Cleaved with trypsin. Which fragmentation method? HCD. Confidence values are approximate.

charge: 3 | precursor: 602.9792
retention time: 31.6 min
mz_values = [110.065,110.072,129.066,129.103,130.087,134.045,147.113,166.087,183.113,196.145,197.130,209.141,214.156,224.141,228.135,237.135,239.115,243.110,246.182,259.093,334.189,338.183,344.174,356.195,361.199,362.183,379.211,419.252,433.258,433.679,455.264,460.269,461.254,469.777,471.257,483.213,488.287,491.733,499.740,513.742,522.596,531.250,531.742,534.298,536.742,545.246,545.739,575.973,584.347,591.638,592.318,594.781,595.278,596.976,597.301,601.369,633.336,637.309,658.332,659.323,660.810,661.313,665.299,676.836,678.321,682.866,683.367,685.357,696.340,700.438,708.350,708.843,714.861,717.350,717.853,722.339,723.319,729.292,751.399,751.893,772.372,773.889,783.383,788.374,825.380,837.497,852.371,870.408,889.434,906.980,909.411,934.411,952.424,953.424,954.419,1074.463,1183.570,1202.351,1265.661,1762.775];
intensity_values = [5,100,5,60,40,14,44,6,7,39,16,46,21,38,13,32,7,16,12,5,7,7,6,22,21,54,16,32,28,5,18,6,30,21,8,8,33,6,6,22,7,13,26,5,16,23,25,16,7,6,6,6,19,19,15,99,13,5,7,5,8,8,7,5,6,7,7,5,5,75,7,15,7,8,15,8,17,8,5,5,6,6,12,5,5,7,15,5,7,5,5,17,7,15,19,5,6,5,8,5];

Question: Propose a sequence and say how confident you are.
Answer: QLHVM[Oxidation]DETHVINQVK
Match confidence: 99%

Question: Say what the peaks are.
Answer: imm H at 110.072 | y1-H2O at 129.103 | y1-NH3 at 130.087 | y1 at 147.113 | internal-HV-CO at 209.141 | a2 at 214.156 | b2-H2O at 224.141 | internal-IN at 228.135 | internal-HV at 237.135 | internal-TH at 239.115 | internal-NQ at 243.110 | y2 at 246.182 | internal-THV at 338.183 | internal-INQ at 356.195 | b3-H2O at 361.199 | b3-NH3 at 362.183 | b3 at 379.211 | y7^2 at 419.252 | internal-VINQ at 455.264 | b4-H2O at 460.269 | b4-NH3 at 461.254 | y8^2 at 469.777 | y4-NH3 at 471.257 | y4 at 488.287 | y13^3 at 522.596 | y9^2 at 534.298 | b9-H2O^2 at 545.246 | b9-NH3^2 at 545.739 | y5-NH3 at 584.347 | b10-H2O^2 at 594.781 | b10-NH3^2 at 595.278 | prec-H2O^3 at 596.976 | prec-NH3^3 at 597.301 | y5 at 601.369 | y12-CH4SO^2 at 682.866 | y12-CH4SO^2 13C at 683.367 | y6 at 700.438 | b12-H2O^2 at 708.350 | b12-NH3^2 at 708.843 | y12^2 at 714.861 | b12^2 at 717.350 | b6-H2O at 722.339 | b6-NH3 at 723.319 | b13-H2O^2 at 772.372 | y7 at 837.497 | b8-H2O at 952.424 | y11-CH4SO at 1265.661